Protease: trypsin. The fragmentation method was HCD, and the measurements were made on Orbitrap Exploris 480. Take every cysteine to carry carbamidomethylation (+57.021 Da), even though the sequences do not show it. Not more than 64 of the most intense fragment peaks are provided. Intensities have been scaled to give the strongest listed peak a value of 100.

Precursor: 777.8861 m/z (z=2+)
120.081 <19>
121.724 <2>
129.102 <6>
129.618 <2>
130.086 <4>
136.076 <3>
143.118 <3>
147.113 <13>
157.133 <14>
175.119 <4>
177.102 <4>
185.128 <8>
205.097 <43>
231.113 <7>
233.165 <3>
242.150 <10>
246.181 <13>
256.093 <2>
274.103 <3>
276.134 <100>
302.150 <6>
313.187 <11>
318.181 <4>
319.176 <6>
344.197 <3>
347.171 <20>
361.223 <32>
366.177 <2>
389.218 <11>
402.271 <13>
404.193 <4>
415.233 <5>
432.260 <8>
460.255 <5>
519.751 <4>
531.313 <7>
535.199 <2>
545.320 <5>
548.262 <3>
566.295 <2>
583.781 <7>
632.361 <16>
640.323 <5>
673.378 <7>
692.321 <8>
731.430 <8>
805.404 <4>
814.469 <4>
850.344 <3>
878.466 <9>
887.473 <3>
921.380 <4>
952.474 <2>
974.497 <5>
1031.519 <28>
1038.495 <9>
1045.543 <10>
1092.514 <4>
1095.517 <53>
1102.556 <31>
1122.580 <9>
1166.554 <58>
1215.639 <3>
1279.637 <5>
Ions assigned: y(1) +K at 147.11 | y(2) +V at 246.18 | y(4) +GV at 402.27 | y(5) +E at 531.31 | y(6) +T at 632.36 | y(7) +V at 731.43 | y(8) +M(+15.99) at 878.47 | y(9) +C at 1038.50 | y(9)++ at 519.75 | y(10) +G at 1095.52 | y(10)++ at 548.26 | y(11) +A at 1166.55 | y(11)++ at 583.78 | y(12) +I at 1279.64 | y(12)++ at 640.32 | b(2) +FG at 205.10 | b(3) +A at 276.13 | b(4) +I at 389.22 | b(5) +A at 460.26 | y(1)-H2O at 129.10 | y(1)-NH3 at 130.09 | y(8)-CH4SO at 814.47 | y(9)-CH4SO at 974.50 | y(10)-CH4SO at 1031.52 | y(11)-CH4SO at 1102.56 | y(12)-CH4SO at 1215.64 | a(2) at 177.10 | a(4) at 361.22 | a(5) at 432.26 | int AI-CO at 157.13 | int AI at 185.13 | int GAI at 242.15 | int GAIA at 313.19 | F immonium at 120.08
Sequence: FGAIAGCM(+15.99)VTEGVVK
P(correct): 0.99
Formula: C67H111N17O21S2
Calculated mass: 1553.7582 Da
Bonds covered: 12 of 14
Precursor neutral mass: 1553.758 Da
Order not fixed by the main ion series: F1-G2, G12-V13